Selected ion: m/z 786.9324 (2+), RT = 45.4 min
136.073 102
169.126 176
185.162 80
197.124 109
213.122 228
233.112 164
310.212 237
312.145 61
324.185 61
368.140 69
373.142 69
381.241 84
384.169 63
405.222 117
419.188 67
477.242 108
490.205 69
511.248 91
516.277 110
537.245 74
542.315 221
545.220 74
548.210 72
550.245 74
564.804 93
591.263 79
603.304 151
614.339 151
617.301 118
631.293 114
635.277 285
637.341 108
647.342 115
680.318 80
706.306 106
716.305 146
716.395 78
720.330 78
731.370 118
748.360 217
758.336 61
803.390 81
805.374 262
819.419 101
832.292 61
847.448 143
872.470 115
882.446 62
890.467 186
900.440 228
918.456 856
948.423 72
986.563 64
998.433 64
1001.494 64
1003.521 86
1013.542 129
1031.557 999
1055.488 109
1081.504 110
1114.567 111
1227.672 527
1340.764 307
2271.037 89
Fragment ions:
ion	m/z
y2	233.112
y5	542.315
b7	748.360
b8	847.448
b9	918.456
b10	1031.557
b12	1227.672
b13	1340.764
b9-H2O	900.440
b10-H2O	1013.542
a9	890.467
internal LPV	310.212
internal PSSFTD	635.277
ID: IPSSFTDVALPVLVD 90%
Precursor mass error: +3.5 ppm
Bond coverage: 6 of 14
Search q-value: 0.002
Source protein: Transmembrane protein 87B (TMEM87B, Q96K49)
Organism: Homo sapiens
Neutral mass: 1571.850 Da

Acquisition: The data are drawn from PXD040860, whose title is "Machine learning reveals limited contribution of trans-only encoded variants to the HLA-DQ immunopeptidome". Taxonomy: Homo sapiens. Sample conditions: run type: fraction series; strain: IHW09093; material: HLA-homozygous B lymphoblastoid cells; medium: RPMI with 15% fetal bovine serum and sodium pyruvate; extract: HLA-DQ-bound peptides (SPVL3 antibody affinity eluate); fraction: RP-HPLC fraction 27. No protease step here; the peptides were measured undigested. The mass spectrometer used for acquisition was TripleTOF 5600.